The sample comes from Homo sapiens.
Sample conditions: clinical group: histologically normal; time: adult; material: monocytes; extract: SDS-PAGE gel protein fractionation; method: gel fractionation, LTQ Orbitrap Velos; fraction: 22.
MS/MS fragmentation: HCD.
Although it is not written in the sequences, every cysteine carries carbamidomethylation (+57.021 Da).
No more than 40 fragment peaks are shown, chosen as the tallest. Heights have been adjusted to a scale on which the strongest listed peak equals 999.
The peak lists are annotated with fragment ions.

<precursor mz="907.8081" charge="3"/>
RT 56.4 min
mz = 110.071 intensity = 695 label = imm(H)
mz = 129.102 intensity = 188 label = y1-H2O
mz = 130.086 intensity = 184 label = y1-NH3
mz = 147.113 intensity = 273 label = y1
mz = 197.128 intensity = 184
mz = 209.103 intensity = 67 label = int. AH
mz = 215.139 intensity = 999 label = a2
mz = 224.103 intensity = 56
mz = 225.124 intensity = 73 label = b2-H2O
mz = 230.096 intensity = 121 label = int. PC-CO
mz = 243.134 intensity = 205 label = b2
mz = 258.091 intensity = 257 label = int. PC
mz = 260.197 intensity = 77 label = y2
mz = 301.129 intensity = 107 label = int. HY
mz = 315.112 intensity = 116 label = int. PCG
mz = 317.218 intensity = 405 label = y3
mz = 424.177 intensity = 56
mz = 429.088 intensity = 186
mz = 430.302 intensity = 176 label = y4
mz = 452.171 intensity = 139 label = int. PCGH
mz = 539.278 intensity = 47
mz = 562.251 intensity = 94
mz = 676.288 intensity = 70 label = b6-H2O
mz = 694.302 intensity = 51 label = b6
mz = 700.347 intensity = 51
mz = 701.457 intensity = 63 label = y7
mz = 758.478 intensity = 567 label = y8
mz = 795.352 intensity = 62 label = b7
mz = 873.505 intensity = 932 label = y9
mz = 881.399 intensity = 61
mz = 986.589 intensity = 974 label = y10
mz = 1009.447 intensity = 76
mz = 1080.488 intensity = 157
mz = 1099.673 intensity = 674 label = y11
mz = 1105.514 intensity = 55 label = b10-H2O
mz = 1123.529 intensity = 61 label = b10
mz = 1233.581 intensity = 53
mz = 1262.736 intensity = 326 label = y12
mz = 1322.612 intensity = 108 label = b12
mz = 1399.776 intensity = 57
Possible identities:
1. ELPCGHTQTVQAHYILN(deam)GGTLLGLK (confident, 99%)
Formula: C120H193N33O37S
Matched intensity: 88%
Cleavages seen: 15 of 24
Taxon: Homo sapiens
Neutral mass: 2720.402 Da
Residues the ladder does not order: E1-L2, P3-H6, Q8-V10, Q11-A12, G19-L21